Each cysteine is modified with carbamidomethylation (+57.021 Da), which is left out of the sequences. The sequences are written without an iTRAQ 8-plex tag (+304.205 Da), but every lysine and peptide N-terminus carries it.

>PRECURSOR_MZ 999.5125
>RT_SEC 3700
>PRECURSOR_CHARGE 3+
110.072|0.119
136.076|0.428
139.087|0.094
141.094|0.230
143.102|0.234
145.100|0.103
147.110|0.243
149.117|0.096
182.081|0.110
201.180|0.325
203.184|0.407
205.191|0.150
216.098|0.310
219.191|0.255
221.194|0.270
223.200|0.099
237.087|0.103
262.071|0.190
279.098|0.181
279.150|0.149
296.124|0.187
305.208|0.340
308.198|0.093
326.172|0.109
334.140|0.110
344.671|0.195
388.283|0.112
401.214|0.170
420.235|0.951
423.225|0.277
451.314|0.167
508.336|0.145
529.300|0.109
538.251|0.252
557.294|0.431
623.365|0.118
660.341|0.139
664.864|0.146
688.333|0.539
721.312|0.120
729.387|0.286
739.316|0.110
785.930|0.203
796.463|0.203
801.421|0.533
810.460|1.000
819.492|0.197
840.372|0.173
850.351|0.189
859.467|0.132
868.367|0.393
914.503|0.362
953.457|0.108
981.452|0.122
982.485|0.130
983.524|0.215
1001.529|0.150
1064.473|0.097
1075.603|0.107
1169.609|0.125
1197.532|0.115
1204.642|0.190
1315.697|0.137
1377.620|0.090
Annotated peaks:
110.072 immonium H
136.076 immonium Y
182.081 y1
216.098 int TN
279.098 y2-17
279.150 b2(2+)
296.124 y2
308.198 int PPL
326.172 int PLD
344.671 b3(2+)
401.214 b4(2+)
420.235 b1
423.225 int PPLD
529.300 a2
538.251 int PPLDD
557.294 b2
660.341 a3
688.333 b3
801.421 b4
810.460 b8(2+)
840.372 y8
914.503 b5
983.524 b6-18
1001.529 b6
1169.609 b7-18
1377.620 y13
Hits:
1. DHMIISWKPPLDDGGSEITNY [99%]
Formula: C120[13C]14H206N32[15N]2O41S
Error: -1.8 ppm
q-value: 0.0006
Neutral mass: 2995.516 Da
Cleavage: one end was not made by the enzyme
Order not fixed by the main ion series: W7-K8, P9-D13, G14-T19

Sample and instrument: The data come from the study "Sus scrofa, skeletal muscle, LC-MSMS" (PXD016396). The material is from Sus scrofa domesticus. Sample details: run type: fraction series; strain: Duroc x Landrace x Large White crossbred; material: longissimus dorsi skeletal muscle; multiplexed diets: control (1.31% lysine), lysine deficiency (0.83% lysine), lysine rescue, pooled reference; fraction: 14. Digestion: trypsin. The fragmentation method was HCD, and the measurements were made on Orbitrap Fusion.